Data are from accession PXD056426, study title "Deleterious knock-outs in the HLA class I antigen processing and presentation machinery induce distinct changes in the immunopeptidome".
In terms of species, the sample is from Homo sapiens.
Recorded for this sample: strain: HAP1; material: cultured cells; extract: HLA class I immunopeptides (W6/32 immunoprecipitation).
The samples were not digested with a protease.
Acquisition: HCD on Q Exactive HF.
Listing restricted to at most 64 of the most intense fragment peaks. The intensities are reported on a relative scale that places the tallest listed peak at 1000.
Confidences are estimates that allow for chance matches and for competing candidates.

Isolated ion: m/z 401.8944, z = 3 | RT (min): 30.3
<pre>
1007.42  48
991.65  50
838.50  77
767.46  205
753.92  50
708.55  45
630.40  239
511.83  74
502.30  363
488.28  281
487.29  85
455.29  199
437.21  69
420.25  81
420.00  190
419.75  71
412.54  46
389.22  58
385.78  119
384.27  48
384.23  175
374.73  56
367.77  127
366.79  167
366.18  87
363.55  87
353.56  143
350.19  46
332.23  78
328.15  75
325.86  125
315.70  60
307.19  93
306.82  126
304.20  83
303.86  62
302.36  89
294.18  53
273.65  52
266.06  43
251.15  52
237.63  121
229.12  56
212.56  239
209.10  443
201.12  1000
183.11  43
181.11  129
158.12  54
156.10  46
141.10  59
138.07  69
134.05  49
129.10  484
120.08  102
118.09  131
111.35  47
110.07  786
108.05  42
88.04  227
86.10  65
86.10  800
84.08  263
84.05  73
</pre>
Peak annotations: 84.08 [Imm-K-NH3], 86.10 [Imm-L/I], 88.04 [a1], 110.07 [Imm-H], 134.05 [y1], 181.11 [internal HA-CO], 201.12 [a2], 209.10 [internal HA], 229.12 [b2], 251.15 [internal LH], 307.19 [y5-NH3^2], 315.70 [y5^2], 325.86 [y8^3], 363.55 [y9^3], 366.18 [b3], 384.23 [y6^2], 389.22 [y3], 419.75 [y7^2], 437.21 [b4], 488.28 [y8^2], 502.30 [y4], 630.40 [y5], 767.46 [y6], 838.50 [y7]
Best candidate: DLHAHKLRVD (prob. 0.99)
Modifications: none; Calculated monoisotopic mass: 1202.6520 Da; Intensity explained: 60%; Bond coverage: 8 of 9; Precursor neutral mass: 1202.661 Da